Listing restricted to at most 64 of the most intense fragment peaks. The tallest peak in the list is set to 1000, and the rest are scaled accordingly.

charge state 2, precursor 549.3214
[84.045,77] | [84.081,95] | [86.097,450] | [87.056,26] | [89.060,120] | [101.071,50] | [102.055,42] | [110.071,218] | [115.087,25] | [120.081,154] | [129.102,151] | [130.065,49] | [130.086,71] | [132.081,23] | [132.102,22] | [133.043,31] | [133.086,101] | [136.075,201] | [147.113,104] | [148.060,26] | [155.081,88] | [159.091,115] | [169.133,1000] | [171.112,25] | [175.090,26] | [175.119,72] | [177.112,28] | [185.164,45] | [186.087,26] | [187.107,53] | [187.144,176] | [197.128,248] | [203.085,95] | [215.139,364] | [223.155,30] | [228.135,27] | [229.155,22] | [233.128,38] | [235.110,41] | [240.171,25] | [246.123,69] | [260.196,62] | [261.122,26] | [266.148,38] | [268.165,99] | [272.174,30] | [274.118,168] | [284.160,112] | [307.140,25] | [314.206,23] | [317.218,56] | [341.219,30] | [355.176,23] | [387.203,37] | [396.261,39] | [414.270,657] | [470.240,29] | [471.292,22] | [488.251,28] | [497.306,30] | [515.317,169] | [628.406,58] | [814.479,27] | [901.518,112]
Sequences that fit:
- PVSWITPGLK (prob. 99%)
Mods: none; Mass error: +0.2 ppm; Cleavages seen: 8 of 9; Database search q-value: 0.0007; Protein match: Alpha-1B-glycoprotein (A1BG, P04217); Organism: Homo sapiens; Precursor neutral mass: 1096.628 Da; Stretches of unproven order: P1-V2
Peak annotations: 169.13: a2, 414.27: y4, 86.10: L/I immonium, 215.14: int IT, 197.13: b2, 187.14: int IT-CO, 515.32: y5, 274.12: int SW, 129.10: y1-H2O, 159.09: W immonium, 284.16: b3, 901.52: y8, 147.11: y1, 268.17: int PGL, 84.08: K-NH3 immonium, 155.08: int PG, 130.09: y1-NH3, 246.12: int SW-CO, 260.20: y2, 628.41: y6, 317.22: y3, 187.11: int VS, 396.26: y4-H2O, 266.15: b3-H2O, 387.20: int SWI, 497.31: y5-H2O, 470.24: b4, 488.25: int SWIT, 814.48: y7, 171.11: int GL

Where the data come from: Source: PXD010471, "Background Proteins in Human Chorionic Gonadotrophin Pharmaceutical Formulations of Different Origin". The sample was obtained from Homo sapiens. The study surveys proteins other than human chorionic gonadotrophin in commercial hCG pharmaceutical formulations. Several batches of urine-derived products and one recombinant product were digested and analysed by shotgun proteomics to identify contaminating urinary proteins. Protease used: trypsin. Which instrument and fragmentation? Q Exactive and HCD.